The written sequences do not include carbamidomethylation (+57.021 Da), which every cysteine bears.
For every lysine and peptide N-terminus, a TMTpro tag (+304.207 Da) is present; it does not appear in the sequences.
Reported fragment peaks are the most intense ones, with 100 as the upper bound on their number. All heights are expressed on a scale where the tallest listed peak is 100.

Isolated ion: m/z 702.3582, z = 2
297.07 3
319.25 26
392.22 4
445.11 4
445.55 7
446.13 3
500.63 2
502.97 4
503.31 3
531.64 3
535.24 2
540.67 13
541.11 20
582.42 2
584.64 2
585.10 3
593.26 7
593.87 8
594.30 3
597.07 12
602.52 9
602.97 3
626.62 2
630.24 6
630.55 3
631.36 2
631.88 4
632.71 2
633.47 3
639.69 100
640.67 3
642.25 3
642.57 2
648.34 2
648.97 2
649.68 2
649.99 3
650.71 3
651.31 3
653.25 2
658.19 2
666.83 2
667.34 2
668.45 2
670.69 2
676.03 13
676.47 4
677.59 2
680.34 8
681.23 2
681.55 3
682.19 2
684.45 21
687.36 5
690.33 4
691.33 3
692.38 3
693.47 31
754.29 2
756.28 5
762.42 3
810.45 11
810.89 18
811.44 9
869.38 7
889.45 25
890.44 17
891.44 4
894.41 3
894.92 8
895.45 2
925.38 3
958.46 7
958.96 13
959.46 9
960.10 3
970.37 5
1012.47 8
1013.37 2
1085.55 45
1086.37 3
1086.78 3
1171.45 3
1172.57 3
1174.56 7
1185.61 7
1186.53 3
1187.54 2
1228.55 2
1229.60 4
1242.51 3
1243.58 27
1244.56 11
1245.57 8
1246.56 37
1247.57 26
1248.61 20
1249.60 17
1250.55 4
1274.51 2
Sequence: SSYNLTDSGR
P(correct): 0.90
Modifications: only the fixed ones
Elemental formula: C52[13C]7H95N15[15N]2O22
Error: +0.4 ppm
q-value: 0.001
Protein: Neutral metalloproteinase (KY5_5586c, A0A291QGJ2)
Location: 248-257
Measured neutral mass: 1402.702 Da
Termini: one end was not made by the enzyme
Order not shown by the fragments: none
Matched peaks:
319.25 y3
392.22 b1
535.24 y5
630.24 y6-H2O
642.25 b3
648.34 y6
693.47 precursor-H2O++
756.28 b4
762.42 y7
869.38 b5
925.38 y8
970.37 b6
1012.47 y9
1013.37 y9 M+1
1085.55 b7
1086.37 b7 M+1
1172.57 b8
1229.60 b9

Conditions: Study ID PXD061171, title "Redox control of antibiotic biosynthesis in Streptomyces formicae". Organism: Streptomyces formicae. The sample: material: whole-cell biomass; medium: SFM agar; time: 5 days growth. Cleavage enzyme: trypsin. The mass spectrometer used was Orbitrap Eclipse, with CID as the fragmentation method. Fragment m/z values are accurate only to about 0.5.